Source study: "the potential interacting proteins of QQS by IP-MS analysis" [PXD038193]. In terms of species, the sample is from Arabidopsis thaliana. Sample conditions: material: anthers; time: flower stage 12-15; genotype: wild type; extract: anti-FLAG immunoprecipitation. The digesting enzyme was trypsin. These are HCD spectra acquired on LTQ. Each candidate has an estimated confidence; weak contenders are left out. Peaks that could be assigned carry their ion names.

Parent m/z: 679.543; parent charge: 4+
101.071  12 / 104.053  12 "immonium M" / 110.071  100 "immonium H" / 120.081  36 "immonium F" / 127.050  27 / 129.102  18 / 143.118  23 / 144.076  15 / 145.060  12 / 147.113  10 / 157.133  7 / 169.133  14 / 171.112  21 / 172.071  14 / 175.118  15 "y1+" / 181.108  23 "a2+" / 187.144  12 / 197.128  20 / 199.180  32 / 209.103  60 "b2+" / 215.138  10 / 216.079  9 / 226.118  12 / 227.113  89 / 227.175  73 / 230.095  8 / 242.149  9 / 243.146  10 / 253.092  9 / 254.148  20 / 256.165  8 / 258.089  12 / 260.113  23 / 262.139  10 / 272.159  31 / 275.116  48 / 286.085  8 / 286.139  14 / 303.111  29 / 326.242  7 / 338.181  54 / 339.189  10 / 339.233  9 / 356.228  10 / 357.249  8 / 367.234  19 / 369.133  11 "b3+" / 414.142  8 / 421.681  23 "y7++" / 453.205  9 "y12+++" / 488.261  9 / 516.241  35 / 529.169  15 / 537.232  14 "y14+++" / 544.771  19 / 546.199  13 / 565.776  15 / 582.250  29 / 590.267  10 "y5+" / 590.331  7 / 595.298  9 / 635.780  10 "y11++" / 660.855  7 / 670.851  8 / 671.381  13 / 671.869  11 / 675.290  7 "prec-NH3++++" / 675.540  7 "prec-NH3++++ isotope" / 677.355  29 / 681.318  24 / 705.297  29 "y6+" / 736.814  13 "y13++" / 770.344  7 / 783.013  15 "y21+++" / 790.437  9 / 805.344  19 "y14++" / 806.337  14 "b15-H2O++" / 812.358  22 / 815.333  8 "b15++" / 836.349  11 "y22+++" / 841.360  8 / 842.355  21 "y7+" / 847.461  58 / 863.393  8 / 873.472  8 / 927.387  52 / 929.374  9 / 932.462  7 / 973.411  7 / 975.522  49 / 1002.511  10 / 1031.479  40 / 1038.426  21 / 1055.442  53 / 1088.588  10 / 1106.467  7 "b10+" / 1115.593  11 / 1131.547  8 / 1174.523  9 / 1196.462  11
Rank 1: HAC[+57.0215]PSSFTFAHDSPSLMHDC[+57.0215]ASPR
ID confidence: 0.99
PTMs: carbamidomethylation on C3 and carbamidomethylation on C20 | Calculated monoisotopic mass: 2714.1424 Da | Explained intensity: 25% | Bond coverage: 11 of 23 | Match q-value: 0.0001